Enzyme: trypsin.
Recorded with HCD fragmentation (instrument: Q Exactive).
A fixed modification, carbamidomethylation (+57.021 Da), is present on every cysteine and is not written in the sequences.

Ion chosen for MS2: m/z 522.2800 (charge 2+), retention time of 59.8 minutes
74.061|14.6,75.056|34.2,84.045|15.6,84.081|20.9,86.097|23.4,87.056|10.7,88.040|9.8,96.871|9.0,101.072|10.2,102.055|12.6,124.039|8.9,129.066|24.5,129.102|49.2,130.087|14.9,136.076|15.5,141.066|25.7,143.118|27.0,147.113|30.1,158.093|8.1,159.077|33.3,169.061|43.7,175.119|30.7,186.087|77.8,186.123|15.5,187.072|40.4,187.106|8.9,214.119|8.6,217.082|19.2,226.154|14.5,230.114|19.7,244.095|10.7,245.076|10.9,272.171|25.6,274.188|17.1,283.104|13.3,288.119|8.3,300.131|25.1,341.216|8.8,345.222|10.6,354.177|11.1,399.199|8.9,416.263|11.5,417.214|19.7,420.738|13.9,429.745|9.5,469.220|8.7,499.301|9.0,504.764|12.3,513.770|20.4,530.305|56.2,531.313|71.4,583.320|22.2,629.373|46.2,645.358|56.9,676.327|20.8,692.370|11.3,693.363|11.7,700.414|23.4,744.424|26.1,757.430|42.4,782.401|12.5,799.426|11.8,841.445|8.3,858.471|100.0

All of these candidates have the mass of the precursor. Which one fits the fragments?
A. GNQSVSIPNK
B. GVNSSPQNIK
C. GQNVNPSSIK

C
How many b and y ions match? 3 for A, 1 for B and 8 for C.

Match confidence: very strong
Interpreted peaks:
84.045 Q-17 immonium
84.081 K-17 immonium
86.097 L/I immonium
87.056 N immonium
101.072 Q immonium
129.102 y1-18
130.087 y1-17
147.113 y1
158.093 a2
169.061 b2-17
186.087 b2
283.104 b3-17
300.131 b3
399.199 b4
420.738 y8-18(2+)
513.770 parent-17(2+)
531.313 y5
645.358 y6
744.424 y7
841.445 y8-17
858.471 y8